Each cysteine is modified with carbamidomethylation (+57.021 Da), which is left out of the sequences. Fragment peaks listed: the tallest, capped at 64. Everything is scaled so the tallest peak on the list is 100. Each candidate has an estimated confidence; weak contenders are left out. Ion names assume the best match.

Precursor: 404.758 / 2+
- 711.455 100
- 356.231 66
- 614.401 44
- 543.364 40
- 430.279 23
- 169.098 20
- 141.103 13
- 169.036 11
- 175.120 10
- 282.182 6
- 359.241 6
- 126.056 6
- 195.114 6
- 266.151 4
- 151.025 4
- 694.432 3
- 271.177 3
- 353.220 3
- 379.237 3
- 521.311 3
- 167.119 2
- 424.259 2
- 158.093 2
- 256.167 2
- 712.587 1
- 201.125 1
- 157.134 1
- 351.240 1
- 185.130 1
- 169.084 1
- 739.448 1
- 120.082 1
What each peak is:
y1 +R	175.120
y3 +AL	359.241
y4 +A	430.279
y5 +L	543.364
y6 +A	614.401
y7 +P	711.455
y7++	356.231
b2 +PP	195.114
b3 +A	266.151
b4 +L	379.237
b6 +AA	521.311
y1-NH3	158.093
y2-NH3	271.177
y7-NH3	694.432
a2	167.119
a4	351.240
int PA-CO	141.103
int AL-CO	157.134
int PA	169.098
int AL	185.130
int ALA	256.167
int PAL	282.182
int PALA	353.220
int PALAA	424.259
ID: PPALAALR
P(correct): 99%
Modified residues: none; Matched intensity: 93%; Backbone bonds with an ion: 7 of 7; Residues the ladder does not order: none

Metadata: Source species: Homo sapiens. For these spectra the fragmentation method was HCD.